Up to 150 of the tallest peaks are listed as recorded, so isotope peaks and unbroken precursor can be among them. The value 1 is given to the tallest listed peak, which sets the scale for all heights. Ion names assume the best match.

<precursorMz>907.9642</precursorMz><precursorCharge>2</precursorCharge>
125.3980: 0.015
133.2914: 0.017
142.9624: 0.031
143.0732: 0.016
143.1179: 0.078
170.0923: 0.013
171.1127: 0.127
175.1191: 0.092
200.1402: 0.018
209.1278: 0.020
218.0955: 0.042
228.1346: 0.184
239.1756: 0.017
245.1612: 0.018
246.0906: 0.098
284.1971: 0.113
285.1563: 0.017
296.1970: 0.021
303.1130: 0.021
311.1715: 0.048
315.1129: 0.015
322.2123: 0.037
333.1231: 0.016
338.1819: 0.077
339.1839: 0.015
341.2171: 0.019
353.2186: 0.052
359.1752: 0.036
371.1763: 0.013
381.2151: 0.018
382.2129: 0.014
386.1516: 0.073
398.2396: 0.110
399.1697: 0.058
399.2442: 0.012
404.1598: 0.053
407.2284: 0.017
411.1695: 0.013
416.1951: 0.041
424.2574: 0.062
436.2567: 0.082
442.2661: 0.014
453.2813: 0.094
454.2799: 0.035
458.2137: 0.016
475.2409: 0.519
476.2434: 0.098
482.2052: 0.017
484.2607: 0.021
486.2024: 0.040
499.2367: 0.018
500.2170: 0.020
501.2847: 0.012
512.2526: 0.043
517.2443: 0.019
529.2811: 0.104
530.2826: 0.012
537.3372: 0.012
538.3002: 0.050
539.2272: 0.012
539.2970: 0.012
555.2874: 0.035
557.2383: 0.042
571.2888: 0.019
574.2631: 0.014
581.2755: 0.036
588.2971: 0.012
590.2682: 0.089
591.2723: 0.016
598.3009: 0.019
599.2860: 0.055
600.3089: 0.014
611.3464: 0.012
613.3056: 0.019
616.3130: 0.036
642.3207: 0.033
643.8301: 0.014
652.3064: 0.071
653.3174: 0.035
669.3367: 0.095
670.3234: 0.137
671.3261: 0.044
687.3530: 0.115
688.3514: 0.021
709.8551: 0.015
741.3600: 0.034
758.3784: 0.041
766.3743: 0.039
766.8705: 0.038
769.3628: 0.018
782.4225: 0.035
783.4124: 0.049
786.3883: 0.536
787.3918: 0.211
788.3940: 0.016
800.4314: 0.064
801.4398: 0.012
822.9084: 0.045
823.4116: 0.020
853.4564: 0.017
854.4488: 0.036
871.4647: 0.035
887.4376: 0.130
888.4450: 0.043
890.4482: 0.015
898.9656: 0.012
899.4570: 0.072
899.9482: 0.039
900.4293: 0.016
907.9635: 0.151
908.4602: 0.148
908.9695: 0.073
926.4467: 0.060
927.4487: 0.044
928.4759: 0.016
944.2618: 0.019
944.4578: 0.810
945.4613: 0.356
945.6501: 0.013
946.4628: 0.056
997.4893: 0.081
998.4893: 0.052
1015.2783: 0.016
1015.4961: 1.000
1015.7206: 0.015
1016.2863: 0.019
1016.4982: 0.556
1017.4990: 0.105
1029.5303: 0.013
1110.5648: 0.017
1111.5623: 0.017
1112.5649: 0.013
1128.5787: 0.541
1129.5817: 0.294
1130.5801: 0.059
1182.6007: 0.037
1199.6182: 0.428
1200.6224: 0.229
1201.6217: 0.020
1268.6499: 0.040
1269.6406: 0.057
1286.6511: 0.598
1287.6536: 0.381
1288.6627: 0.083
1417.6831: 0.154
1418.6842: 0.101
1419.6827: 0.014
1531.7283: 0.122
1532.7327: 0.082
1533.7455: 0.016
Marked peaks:
1015.50 → y9
944.46 → y8
1286.65 → y12
1016.50 → y9 13C
1128.58 → y10
786.39 → y6
475.24 → y3
1199.62 → y11
1287.65 → y12 13C
945.46 → y8 13C
1129.58 → y10 13C
1200.62 → y11 13C
787.39 → y6 13C
228.13 → int. LN
1417.68 → y13
907.96 → p++
908.46 → p++ 13C
670.32 → b7-NH3
887.44 → y7
171.11 → b2
1531.73 → y14
687.35 → b7
284.20 → b3
398.24 → b4
1017.50 → y9 13C2
529.28 → b5
1418.68 → y13 13C
476.24 → y3 13C
246.09 → int. NM
669.34 → b7-H2O
175.12 → y1
590.27 → y4
1288.66 → y12 13C2
1532.73 → y14 13C
997.49 → y9-H2O
143.12 → a2
338.18 → y2
908.97 → p++ 13C2
899.46 → p-NH3++
800.43 → b8
926.45 → y8-H2O
1130.58 → y10 13C2
946.46 → y8 13C2
599.29 → b6-NH3
404.16 → int. NMSA
998.49 → y9-H2O 13C
783.41 → b8-NH3
822.91 → y15++
927.45 → y8-H2O 13C
671.33 → b7-NH3 13C
888.45 → y7 13C
512.25 → b5-NH3
218.10 → int. NM-CO
1268.65 → y12-H2O
766.37 → y14++
766.87 → y14++ 13C
1182.60 → y11-NH3
616.31 → b6
359.18 → int. LNM
854.45 → b9-NH3
782.42 → b8-H2O
871.46 → b9
688.35 → b7 13C
1201.62 → y11 13C2
823.41 → y15++ 13C
598.30 → b6-H2O
341.22 → int. LLN
769.36 → y6-NH3
381.22 → b4-NH3
200.14 → int. LN-CO
1111.56 → y10-NH3
1110.56 → y10-H2O
853.46 → b9-H2O
1533.75 → y14 13C2
458.21 → y3-NH3
788.39 → y6 13C2
591.27 → y4 13C
333.12 → int. NMS
315.11 → int. NMS-H2O
339.18 → y2 13C
1419.68 → y13 13C2
600.31 → y11++
643.83 → y12++
1112.56 → y10-NH3 13C
1029.53 → b11
801.44 → b8 13C
898.97 → p-H2O++
399.24 → b4 13C
530.28 → b5 13C
501.28 → a5
First choice: GLLNMSAIAGTPVDHYR (high)
Elemental formula: C79H127N23O24S
Theoretical neutral mass: 1813.9145 Da
Precursor error: -0.4 ppm
Cleavages seen: 14 of 16
Species: Paracoccus denitrificans
Observed mass: 1813.914 Da

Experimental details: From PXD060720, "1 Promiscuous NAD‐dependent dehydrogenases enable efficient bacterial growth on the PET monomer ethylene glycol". The sample was taken from Paracoccus denitrificans SD1. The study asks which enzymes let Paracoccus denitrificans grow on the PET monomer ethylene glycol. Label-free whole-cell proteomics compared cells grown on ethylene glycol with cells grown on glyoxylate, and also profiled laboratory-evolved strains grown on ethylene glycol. Recorded for this sample: material: cells. The sample was digested using trypsin. The instrument in this experiment was Orbitrap Exploris 480; ions were fragmented by HCD.